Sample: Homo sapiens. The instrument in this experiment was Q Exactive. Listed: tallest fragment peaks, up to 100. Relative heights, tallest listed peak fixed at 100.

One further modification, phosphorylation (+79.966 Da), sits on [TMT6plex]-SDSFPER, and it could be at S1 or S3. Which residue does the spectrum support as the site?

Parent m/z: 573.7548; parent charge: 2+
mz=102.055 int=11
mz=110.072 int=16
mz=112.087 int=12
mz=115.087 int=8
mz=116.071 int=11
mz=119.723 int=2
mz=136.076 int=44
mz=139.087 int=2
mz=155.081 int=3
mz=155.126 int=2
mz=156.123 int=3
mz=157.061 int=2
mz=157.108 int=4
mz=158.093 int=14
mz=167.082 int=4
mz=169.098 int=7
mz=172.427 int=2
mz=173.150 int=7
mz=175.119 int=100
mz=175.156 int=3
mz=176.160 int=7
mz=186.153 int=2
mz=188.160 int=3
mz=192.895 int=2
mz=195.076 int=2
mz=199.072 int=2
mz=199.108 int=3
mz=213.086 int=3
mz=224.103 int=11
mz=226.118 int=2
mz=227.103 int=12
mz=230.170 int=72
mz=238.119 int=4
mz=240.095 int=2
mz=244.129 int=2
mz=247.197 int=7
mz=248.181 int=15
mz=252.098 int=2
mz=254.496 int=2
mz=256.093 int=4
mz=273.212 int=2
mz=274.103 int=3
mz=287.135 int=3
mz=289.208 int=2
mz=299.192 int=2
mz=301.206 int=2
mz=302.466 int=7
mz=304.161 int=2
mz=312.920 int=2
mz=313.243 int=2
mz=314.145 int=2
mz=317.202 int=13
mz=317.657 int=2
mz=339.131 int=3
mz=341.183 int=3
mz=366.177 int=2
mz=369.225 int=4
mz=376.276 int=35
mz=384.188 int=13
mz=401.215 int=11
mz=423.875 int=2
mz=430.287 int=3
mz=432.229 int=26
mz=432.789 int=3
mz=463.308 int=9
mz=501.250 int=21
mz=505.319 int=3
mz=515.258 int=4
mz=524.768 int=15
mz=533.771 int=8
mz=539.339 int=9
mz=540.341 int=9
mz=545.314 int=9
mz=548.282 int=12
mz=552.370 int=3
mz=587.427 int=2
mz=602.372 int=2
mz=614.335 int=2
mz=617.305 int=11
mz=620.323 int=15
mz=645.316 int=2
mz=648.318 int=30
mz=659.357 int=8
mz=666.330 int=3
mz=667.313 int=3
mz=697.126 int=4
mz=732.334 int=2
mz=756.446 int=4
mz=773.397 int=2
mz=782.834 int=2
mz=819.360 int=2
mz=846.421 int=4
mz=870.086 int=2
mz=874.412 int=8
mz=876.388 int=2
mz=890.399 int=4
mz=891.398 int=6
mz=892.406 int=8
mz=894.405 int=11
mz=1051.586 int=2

S3 bears the modification, and the peptide is [TMT6plex]-SDS[Phospho]FPER. S3, not S1, is consistent with b1 at 317.202 and b2 at 432.229.

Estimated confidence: almost certain, 99%
Explained peaks: y1 = 175.119; y2 = 304.161; y3 = 401.215; y4 = 548.282; b1 = 317.202; b2 = 432.229; y1-18 = 157.108; y1-17 = 158.093; y2-17 = 287.135; y3-17 = 384.188; y5-98 = 617.305; y6-98 = 732.334; b3-98 = 501.250; b4-98 = 648.318; b6-98 = 874.412; a1 = 289.208; p-98^2+ = 524.768; imm(E) = 102.055; imm(R-17) = 112.087; intact tag = 230.170